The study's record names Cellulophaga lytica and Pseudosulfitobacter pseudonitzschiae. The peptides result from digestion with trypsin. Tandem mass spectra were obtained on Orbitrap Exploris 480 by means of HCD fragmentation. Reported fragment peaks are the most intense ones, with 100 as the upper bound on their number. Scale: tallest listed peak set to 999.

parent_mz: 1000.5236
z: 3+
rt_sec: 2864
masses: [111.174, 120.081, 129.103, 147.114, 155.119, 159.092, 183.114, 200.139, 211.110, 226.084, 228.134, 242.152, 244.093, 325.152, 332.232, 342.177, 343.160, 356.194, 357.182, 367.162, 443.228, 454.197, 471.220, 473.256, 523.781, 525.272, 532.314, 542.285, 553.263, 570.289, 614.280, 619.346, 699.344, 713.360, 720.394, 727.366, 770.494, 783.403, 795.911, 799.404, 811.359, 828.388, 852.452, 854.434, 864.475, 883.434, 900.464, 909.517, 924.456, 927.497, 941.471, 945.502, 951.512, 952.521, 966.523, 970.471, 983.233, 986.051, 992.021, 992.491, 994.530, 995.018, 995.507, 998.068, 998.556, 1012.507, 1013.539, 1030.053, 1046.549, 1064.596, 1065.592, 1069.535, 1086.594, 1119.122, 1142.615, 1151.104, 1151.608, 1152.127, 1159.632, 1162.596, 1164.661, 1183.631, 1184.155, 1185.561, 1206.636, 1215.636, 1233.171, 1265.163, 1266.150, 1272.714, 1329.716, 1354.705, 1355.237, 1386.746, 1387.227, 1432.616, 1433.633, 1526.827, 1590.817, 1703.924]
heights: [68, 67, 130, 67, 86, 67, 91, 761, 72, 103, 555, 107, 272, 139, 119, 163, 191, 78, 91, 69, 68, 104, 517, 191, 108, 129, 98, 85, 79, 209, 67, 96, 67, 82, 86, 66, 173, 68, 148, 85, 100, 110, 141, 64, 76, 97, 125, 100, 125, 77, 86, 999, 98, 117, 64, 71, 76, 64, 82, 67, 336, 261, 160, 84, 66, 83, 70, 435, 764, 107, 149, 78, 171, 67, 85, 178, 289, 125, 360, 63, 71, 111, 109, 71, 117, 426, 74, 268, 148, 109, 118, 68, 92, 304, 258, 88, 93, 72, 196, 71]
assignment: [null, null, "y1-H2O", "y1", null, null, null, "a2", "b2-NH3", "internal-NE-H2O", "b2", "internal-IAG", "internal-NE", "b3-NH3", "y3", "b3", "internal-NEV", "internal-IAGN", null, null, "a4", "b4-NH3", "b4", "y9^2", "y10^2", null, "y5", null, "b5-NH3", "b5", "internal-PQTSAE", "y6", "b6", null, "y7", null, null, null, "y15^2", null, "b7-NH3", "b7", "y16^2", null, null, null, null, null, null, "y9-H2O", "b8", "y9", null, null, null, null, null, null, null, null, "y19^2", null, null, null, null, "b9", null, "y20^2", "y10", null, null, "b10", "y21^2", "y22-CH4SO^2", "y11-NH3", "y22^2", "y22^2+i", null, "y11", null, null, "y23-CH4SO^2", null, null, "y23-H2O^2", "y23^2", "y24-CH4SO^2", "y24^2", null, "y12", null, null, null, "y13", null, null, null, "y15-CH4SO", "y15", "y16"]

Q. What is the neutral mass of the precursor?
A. 2998.549 Da, where the mass equals 3 times (m/z − 1.00728).

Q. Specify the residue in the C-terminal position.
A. The residue is lysine (K).

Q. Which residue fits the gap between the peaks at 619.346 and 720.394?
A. They sit 101.048 apart, and that matches threonine (T) (residue mass 101.048).

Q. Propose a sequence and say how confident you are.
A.
#1 NLNEVEEIAGNIIGM[Oxidation]NLITPQTSAEGKK	99%

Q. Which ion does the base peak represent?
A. For m/z 945.502, the assignment is y9: the last 9 residues (PQTSAEGKK), charge 1+.

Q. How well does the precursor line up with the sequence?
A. Since the calculated m/z is 1000.5166, the error works out to +6.9 ppm.

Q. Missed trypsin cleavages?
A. The peptide has 1, after K27.